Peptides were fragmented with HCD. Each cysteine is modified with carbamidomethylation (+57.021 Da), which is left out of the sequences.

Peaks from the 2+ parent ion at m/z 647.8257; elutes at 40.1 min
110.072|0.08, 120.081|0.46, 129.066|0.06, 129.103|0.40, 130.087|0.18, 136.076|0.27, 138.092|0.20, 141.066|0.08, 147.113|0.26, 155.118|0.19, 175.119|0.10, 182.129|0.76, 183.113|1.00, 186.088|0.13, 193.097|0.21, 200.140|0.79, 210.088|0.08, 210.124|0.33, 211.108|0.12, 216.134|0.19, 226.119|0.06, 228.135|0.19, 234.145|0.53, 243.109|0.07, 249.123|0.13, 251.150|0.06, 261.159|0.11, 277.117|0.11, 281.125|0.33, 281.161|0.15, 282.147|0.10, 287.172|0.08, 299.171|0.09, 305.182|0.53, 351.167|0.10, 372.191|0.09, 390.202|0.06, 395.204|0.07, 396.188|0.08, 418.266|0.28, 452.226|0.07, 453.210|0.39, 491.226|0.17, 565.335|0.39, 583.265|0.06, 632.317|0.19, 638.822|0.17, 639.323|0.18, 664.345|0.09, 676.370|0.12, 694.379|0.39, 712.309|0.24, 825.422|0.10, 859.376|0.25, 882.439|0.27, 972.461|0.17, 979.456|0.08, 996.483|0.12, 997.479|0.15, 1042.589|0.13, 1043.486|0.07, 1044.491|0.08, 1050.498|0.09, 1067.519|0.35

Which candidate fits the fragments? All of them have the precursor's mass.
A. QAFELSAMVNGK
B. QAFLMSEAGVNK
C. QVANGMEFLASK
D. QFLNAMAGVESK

The answer is C, QVANGMEFLASK. Looking at matched b and y ions, we get 1 for A, 2 for B, 12 for C and 2 for D.

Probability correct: 99%
Explained peaks: [(120.081, "immonium F"), (129.103, "y1-18"), (130.087, "y1-17"), (147.113, "y1"), (186.088, "AN internal"), (200.140, "a2"), (210.124, "b2-18"), (211.108, "b2-17"), (216.134, "y2-18"), (228.135, "b2"), (234.145, "y2"), (243.109, "ANG internal"), (249.123, "EF-28 internal"), (261.159, "FL internal"), (277.117, "EF internal"), (281.161, "b3-18"), (282.147, "b3-17"), (287.172, "y3-18"), (299.171, "b3"), (305.182, "y3"), (372.191, "EFL-18 internal"), (390.202, "EFL internal"), (395.204, "b4-18"), (396.188, "b4-17"), (418.266, "y4"), (452.226, "b5-18"), (453.210, "b5-17"), (565.335, "y5"), (583.265, "b6-18"), (638.822, "parent-18(2+)"), (639.323, "parent-18(2+) 13C"), (676.370, "y6-18"), (694.379, "y6"), (712.309, "b7-18"), (825.422, "y7"), (859.376, "b8-18"), (882.439, "y8"), (972.461, "b9-18"), (979.456, "y9-17"), (996.483, "y9"), (997.479, "y9 13C"), (1044.491, "b10-17"), (1050.498, "y10-17"), (1067.519, "y10")]